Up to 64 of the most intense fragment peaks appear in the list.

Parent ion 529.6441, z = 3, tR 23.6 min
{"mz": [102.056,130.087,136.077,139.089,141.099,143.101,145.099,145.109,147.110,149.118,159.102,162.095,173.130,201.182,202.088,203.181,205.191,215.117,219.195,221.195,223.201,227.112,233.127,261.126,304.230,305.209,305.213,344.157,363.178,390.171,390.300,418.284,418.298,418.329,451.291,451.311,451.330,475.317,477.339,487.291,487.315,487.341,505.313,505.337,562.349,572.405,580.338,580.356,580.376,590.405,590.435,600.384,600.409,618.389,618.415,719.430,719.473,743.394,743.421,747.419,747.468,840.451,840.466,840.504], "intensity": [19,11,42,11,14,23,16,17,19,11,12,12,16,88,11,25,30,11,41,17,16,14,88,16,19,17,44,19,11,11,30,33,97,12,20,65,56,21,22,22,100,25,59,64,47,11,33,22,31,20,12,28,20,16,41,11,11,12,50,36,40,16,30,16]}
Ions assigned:
mz,ion
451.31,y_1 +K(+304.21)
580.36,y_2 +E
743.42,y_3 +Y
840.47,y_4 +P
418.30,b_1 +(+304.21)-L
505.34,b_2 +S
618.42,b_3 +L
747.47,b_4 +E
562.35,y_2-18
487.32,b_2-18
600.41,b_3-18
390.30,a_1
477.34,a_2
590.41,a_3
390.17,internal-EPY
102.06,Imm-E
136.08,Imm-Y
305.21,cleaved tag
Interpretation: (+304.21)-LSLEPYEK(+304.21)
Reliability: very high
Modifications: an iTRAQ 8-plex tag on the N-terminus and an iTRAQ 8-plex tag on K8
Molecular formula: C59[13C]14H119N15[15N]2O21
Error: -4.5 ppm
Bonds covered: 7 of 7
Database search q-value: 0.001
Source protein: Fibrillarin-like rRNA/tRNA 2'-O-methyltransferase (flpA, A0A097QR47)
Position in protein: 209-216
Organism: Thermococcus eurythermalis
Stretches of unproven order: none

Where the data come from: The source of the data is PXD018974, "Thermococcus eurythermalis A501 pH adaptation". Organism(s): Thermococcus eurythermalis. Cells lysed in urea/thiourea/CHAPS buffer, reduced, alkylated and acetone-precipitated; trypsin digest; 8-plex iTRAQ labelling; SCX fractionation into 20 fractions; nano-LC C18 reversed-phase, TripleTOF 5600, IDA positive mode. Conditions of this sample: strain: A501; material: cells; medium: Thermococcales rich medium; time: mid-exponential phase; mixed conditions: pH 4, pH 7 (control), pH 9; genome: CP008887-CP008888. Digestion: trypsin. Measured on TripleTOF 5600.